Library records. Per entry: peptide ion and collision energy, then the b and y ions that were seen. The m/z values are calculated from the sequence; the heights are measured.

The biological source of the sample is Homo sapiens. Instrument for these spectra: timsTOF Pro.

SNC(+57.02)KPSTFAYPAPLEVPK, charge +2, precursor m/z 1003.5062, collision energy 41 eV
202.082/40% b2
362.113/60% b3
490.208/46% b4
682.413/16% y6
753.451/16% y7
850.503/100% y8
922.409/39% b8
993.446/56% b9
1013.567/72% y9
1156.509/40% b10
1231.672/16% y11
1324.599/16% b12
1419.752/35% y13
1516.805/35% y14

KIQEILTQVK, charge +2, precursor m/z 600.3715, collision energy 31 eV
242.186/76% b2
246.181/85% y2
370.245/100% b3
475.287/84% y4
499.287/12% b4
588.372/100% y5
612.372/45% b5
701.456/32% y6
725.456/51% b6
826.503/15% b7
830.498/85% y7
954.562/41% b8
958.557/72% y8
1053.630/12% b9
1071.641/12% y9

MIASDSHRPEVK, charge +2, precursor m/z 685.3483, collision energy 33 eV
245.132/23% b2
246.181/52% y2
316.169/93% b3
472.277/46% y4
628.378/19% y5
765.437/19% y6
852.469/45% y7
898.420/28% b8
967.496/55% y8
1054.528/67% y9
1125.565/100% y10
1223.584/9% b11

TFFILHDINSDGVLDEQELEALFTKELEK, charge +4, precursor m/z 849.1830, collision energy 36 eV
494.269/96% b8^2
680.830/84% b12^2
730.364/30% b13^2
853.946/32% y14^2
874.446/30% b7
894.493/46% y7
911.459/85% y15^2
968.002/48% y16^2
987.530/74% b8
1046.046/90% y18^2
1078.614/28% y9
1101.573/46% b9
1103.560/100% y19^2
1207.657/72% y10
1303.632/13% b11
1360.653/100% b12
1449.784/13% y12
1459.722/72% b13